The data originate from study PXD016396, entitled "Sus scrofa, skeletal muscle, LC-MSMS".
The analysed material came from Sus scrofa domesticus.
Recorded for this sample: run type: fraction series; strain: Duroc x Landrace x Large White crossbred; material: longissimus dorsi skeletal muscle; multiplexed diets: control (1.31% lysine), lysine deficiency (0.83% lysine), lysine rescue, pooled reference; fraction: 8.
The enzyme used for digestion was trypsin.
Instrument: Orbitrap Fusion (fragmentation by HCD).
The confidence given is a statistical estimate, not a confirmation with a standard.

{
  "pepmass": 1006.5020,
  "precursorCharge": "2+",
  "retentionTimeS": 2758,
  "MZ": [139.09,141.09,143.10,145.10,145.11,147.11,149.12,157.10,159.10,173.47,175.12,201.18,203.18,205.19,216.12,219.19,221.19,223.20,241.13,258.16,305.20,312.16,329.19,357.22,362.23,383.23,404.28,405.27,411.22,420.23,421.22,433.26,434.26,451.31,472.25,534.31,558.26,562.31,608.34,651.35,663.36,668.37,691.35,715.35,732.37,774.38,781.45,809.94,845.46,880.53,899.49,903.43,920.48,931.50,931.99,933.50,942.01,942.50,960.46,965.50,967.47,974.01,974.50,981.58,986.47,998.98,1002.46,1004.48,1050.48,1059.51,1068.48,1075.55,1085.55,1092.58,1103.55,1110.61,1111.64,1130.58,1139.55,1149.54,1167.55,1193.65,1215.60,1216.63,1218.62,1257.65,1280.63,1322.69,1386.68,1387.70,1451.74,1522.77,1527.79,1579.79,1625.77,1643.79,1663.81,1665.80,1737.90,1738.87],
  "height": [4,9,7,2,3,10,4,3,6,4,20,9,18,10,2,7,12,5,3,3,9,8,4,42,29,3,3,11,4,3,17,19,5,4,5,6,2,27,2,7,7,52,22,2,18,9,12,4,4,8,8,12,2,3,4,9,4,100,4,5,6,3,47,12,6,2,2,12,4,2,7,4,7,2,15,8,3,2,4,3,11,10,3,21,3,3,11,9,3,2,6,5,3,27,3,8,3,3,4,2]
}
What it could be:
* (+304.21)-GAEEM(+15.99)ETVIPVDVM(+15.99)R 0.99
PTMs: an iTRAQ 8-plex tag on the N-terminus, oxidation on M5 and oxidation on M14 | Elemental formula: C77[13C]7H142N21[15N]O30S2 | Precursor error: -0.7 ppm | Matched intensity: 53% | Cleavages seen: 9 of 14 | Observed mass: 2010.989 Da | Order not shown by the fragments: M5-T7, P10-D12, V13-M14
Peak identities: y1 175.12; y3 421.22; y6 732.37; y7 845.46; b1 362.23; b2 433.26; b3 562.31; b4 691.35; b7 1068.48; b8 1167.55; b9 1280.63; y2-CH4SO 258.16; y3-CH4SO 357.22; y4-CH4SO 472.25; y6-CH4SO 668.37; y6-NH3 715.35; y7-CH4SO 781.45; y8-CH4SO 880.53; y9-CH4SO 981.58; y10-CH4SO 1110.61; y11-CH4SO 1257.65; y12-CH4SO 1386.68; b6-CH4SO 903.43; b7-CH4SO 1004.48; b7-H2O 1050.48; b8-CH4SO 1103.55; b8-H2O 1149.54; b9-CH4SO 1216.63; b12-CH4SO 1527.79; a2 405.27; a3 534.31; a4 663.36; a8 1139.55; p-CH4SO 2+ 974.50; PVD internal 312.16; PVDV internal 411.22